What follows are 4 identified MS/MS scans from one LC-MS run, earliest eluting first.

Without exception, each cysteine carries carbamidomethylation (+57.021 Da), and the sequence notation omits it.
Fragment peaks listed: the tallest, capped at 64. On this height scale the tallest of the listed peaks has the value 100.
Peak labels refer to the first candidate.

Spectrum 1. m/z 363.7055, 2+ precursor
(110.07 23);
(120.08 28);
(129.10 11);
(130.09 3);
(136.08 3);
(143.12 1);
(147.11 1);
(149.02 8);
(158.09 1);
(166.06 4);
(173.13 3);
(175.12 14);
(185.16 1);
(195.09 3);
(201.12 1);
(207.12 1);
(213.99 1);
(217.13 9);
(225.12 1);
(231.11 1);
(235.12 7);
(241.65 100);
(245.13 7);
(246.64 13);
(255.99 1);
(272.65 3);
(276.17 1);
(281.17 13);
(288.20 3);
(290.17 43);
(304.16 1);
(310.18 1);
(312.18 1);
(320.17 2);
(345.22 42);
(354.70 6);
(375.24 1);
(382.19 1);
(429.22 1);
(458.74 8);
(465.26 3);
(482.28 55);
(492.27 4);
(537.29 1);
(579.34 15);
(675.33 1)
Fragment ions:
110.07,imm H
120.08,imm F
158.09,y_1-NH3
175.12,y_1
195.09,internal HG
207.12,internal PH-CO
217.13,a_2
235.12,internal PH
241.65,y_4(2+)
245.13,b_2
288.20,y_2
290.17,y_5(2+)
345.22,y_3
354.70,precursor-H2O(2+)
382.19,b_3
465.26,y_4-NH3
482.28,y_4
579.34,y_5
Plausible peptides: {"FPHGIR": "almost certain"}
Modified residues: none
Mass error: -1.2 ppm
Observed mass: 725.396 Da
Stretches of unproven order: none

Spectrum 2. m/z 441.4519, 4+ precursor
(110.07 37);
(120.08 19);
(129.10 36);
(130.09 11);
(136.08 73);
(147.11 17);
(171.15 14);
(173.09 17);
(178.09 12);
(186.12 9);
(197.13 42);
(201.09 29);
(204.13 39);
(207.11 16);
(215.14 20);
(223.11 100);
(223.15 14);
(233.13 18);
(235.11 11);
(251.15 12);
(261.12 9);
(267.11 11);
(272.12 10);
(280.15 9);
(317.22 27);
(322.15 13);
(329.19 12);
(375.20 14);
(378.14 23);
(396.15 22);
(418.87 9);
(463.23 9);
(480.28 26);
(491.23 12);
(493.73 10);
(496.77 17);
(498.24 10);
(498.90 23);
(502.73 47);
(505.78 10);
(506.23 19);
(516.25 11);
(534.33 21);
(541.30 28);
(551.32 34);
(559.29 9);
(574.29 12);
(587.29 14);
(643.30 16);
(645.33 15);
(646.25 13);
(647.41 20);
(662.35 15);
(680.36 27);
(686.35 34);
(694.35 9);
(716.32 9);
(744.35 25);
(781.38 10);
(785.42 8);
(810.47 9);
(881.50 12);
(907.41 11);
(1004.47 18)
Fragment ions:
110.07,imm H
129.10,y_1-H2O
130.09,y_1-NH3
136.08,imm Y
147.11,y_1
186.12,y_2-H2O
204.13,y_2
223.11,a_2
322.15,y_6(2+)
375.20,y_4
378.14,internal EEH-H2O
396.15,internal EEH
418.87,y_11(3+)
493.73,y_9-H2O(2+)
502.73,y_9(2+)
506.23,y_5
643.30,y_6
646.25,b_5
744.35,y_7
907.41,y_8
1004.47,y_9
Plausible peptides: {"SYEEHIPYTHMNGGK": "almost certain"}
Modified residues: none
Mass error: +0.2 ppm
Observed mass: 1761.778 Da
Stretches of unproven order: S1-E4, N12-G13

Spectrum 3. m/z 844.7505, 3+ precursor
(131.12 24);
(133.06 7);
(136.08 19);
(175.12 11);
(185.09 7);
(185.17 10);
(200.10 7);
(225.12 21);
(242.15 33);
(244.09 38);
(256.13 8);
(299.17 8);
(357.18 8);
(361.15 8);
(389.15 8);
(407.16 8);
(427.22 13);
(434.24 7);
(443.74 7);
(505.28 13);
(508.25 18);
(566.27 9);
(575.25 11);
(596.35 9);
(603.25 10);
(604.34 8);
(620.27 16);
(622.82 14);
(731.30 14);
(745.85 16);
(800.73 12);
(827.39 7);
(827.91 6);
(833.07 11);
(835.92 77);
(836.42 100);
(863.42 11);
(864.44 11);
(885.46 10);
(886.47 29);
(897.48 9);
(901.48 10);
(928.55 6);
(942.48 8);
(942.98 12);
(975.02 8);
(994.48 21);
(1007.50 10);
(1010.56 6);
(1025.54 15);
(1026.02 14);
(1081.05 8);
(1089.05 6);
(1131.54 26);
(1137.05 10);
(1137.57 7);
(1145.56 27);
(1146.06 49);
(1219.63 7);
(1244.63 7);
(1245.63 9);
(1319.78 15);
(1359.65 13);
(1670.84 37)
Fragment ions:
136.08,imm Y
175.12,y_1
225.12,b_2-NH3
242.15,b_2
299.17,b_3
389.15,internal YEN-H2O
407.16,internal YEN
427.22,internal PTID
508.25,y_4
566.27,y_9(2+)
622.82,y_10(2+)
835.92,y_14(2+)
836.42,y_14(2+) M+1
885.46,y_15(2+)
942.48,y_16(2+)
942.98,y_16(2+) M+1
994.48,y_8
1131.54,y_9
1137.05,y_20-NH3(2+)
1145.56,y_20(2+)
1146.06,y_20(2+) M+1
1244.63,y_10
1245.63,y_10 M+1
1359.65,y_11
1670.84,y_14
Plausible peptides: {"IQGGYENVPTIDIHMNQIGFER selected as M+1": "highly likely"}
Modified residues: none
Observed mass: 2531.230 Da (M+1 peak)
Stretches of unproven order: I1-Q2, G4-E6, P9-I11, M15-I18, G19-E21

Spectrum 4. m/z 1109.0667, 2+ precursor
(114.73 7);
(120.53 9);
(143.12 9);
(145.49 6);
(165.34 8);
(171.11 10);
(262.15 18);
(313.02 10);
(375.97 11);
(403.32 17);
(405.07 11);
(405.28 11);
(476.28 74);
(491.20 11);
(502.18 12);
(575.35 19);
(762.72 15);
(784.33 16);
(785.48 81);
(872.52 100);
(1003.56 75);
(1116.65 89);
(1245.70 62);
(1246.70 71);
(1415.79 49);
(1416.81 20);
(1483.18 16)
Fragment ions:
143.12,a_2
171.11,b_2
262.15,y_2
476.28,y_4
575.35,y_5
785.48,y_7
872.52,y_8
1003.56,y_9
1116.65,y_10
1245.70,y_11
1246.70,y_11 M+1
1415.79,y_13
Plausible peptides: {"AVNTNGDEGLELMSPIVTISR selected as M+1": "highly likely"}
Modified residues: none
Observed mass: 2216.119 Da (M+1 peak)
Stretches of unproven order: A1-V2, N3-E8, G9-L10, P15-I16, T18-I19, S20-R21

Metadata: The sample originates from Homo sapiens. Digest: trypsin. Fragmented by HCD.